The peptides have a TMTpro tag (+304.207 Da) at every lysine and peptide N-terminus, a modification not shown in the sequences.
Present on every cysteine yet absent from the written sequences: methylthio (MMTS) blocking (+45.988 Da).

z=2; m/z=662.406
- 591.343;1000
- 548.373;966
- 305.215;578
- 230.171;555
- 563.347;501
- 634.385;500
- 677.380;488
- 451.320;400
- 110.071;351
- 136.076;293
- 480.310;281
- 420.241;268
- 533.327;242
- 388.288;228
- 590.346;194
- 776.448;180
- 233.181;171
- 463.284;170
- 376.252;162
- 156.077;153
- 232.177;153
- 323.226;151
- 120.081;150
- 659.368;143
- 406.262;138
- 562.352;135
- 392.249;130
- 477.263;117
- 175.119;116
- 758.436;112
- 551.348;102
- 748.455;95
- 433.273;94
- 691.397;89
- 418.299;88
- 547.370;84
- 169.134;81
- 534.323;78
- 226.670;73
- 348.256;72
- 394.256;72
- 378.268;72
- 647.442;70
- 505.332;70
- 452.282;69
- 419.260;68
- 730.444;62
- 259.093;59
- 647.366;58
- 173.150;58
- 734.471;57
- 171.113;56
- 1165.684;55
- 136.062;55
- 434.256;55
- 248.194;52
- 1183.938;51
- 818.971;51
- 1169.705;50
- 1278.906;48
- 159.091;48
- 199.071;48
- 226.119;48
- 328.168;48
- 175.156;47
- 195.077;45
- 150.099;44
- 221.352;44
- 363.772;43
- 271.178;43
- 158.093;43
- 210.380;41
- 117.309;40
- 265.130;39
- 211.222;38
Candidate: DGLSVPK
Reliability: 99%
Chemical formula: C47[13C]14H104N10[15N]4O17 | Bond coverage: 6 of 6 | From protein: UPF0688 protein C1orf174 (C1orf174, Q8IYL3) | Protein's organism: Homo sapiens | Measured neutral mass: 1322.797 Da
Assignments:
y1	451.32
y2	548.37
y3	647.44
y4	734.47
b1	420.24
b2	477.26
b3	590.35
b4	677.38
b5	776.45
b4-H2O	659.37
b5-H2O	758.44
a1	392.25
a3	562.35
a5	748.46
cleaved tag	305.22

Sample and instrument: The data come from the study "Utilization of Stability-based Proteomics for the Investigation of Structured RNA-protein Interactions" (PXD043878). The sample material stems from Homo sapiens. Conditions of this sample: strain: LNCaP; material: nuclear lysate. The peptides come from proteins digested with trypsin. Instrument used: Orbitrap Exploris 480. Fragmentation used: HCD.